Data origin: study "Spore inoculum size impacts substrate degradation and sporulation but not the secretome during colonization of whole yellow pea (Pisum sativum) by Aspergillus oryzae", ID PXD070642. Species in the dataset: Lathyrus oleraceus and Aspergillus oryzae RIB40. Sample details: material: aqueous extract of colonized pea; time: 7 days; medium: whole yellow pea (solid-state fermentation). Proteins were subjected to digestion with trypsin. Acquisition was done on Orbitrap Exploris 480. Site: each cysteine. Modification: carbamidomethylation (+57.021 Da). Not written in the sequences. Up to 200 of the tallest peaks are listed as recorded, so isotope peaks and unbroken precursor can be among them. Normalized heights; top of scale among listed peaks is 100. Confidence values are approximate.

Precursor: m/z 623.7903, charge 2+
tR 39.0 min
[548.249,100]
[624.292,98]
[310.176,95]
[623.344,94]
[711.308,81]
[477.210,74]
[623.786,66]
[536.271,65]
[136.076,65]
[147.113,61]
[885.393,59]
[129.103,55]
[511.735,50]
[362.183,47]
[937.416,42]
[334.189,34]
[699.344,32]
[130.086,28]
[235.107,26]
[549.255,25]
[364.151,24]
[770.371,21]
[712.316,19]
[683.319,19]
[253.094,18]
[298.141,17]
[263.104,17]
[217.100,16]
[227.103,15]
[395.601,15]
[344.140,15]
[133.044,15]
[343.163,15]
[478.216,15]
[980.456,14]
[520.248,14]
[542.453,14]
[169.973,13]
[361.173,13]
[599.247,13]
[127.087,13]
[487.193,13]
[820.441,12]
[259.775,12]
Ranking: {"(-17.03)-QLHDAYPEYK": 0.99}
Theoretical neutral mass: 1245.5666 Da
Mass error: -0.4 ppm
Matched intensity: 79%
From protein: Alkaline phosphatase (AO090120000280, Q2U6D9)
Organism: Aspergillus oryzae
Residues whose order the peaks leave open: Q1-L2, P7-E8
Fragment annotation:
129.103: y1-18
130.086: y1-17
136.076: imm Y
147.113: y1
227.103: int PE
235.107: int AY
253.094: int HD
310.176: y2
334.189: a3
362.183: b3
477.210: b4
478.216: b4+i
487.193: int HDAY
511.735: y8^2
520.248: a5
536.271: y4
548.249: b5
549.255: b5+i
623.786: prec^2
624.292: prec^2+i
683.319: a6
699.344: y5
711.308: b6
712.316: b6+i
770.371: y6
885.393: y7
937.416: b8